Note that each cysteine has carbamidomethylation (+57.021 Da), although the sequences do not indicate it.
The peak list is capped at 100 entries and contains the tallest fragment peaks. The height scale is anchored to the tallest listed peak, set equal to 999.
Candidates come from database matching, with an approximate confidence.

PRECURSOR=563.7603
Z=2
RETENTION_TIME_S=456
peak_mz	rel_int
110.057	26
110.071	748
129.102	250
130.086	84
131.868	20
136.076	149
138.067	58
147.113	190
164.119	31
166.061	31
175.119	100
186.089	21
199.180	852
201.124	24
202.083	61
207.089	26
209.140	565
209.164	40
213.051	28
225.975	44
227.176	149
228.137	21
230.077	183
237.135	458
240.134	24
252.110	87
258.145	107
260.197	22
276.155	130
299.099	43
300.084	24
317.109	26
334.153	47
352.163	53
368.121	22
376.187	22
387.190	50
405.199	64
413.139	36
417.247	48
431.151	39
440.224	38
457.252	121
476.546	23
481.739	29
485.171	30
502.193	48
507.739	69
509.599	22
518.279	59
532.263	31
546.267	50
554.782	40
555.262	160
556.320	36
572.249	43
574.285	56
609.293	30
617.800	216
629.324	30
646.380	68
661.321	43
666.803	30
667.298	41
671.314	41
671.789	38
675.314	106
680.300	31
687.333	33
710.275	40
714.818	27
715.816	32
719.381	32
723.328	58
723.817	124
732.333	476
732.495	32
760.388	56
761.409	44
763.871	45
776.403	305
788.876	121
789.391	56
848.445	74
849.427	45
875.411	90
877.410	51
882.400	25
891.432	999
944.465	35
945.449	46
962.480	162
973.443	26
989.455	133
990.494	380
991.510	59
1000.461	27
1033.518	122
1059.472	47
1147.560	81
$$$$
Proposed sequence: HNDVEDLER
Estimated confidence: 90%
Mods: none
Theoretical neutral mass: 1125.5051 Da
Precursor error: +0.9 ppm
Intensity explained: 13%
Neutral mass: 1125.506 Da
Annotated peaks: 110.071 [H immonium], 175.119 [y1], 252.110 [b2], 417.247 [y3], 661.321 [y5], 710.275 [b6], 760.388 [y6], 875.411 [y7], 989.455 [y8]
Probable co-eluting peptide: LINDSNANSDKIEEK, 3+, precursor 563.95. Ions: 147.113 [y1], 227.176 [b2], 276.155 [y2], 405.199 [y3], 518.279 [y4], 646.380 [y5], 761.409 [y6], 962.480 [y8], 1033.518 [y9], 1147.560 [y10]

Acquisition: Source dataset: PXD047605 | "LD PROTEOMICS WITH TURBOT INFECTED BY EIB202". Biological source: Scophthalmus maximus. Digestion: trypsin. Note that the data were acquired on Q Exactive HF with HCD fragmentation.